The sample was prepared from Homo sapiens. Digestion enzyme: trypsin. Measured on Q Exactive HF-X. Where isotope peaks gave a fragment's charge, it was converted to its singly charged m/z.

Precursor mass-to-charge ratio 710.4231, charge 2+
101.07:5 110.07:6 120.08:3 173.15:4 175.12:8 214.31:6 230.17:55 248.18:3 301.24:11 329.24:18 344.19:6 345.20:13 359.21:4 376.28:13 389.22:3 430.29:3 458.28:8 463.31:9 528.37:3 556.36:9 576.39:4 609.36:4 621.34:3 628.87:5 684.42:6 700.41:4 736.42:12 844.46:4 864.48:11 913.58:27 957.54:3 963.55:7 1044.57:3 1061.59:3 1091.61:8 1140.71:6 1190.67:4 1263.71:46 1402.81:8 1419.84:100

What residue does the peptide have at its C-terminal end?
K, that is, lysine.

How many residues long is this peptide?
Its length is 8 residues.

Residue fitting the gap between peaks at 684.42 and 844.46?
A residue mass of 160.03, that of cysteine (C) with carbamidomethylation, matches the observed gap of 160.04.

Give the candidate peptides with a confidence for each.
[TMT6plex]-VQVQC[Carbamidomethyl]LSK[TMT6plex]
Probability: 99%
Alternatives: nothing close

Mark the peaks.
376.28: y1+ +K[TMT6plex]
463.31: y2+ +S
576.39: y3+ +L
736.42: y4+ +C[Carbamidomethyl]
864.48: y5+ +Q
963.55: y6+ +V
1091.61: y7+ +Q
329.24: b1+ +[TMT6plex]-V
556.36: b3+ +QV
684.42: b4+ +Q
844.46: b5+ +C[Carbamidomethyl]
957.54: b6+ +L
1044.57: b7+ +S
301.24: a1+
528.37: a3+
1419.84: precursor+
101.07: immonium Q
230.17: intact tag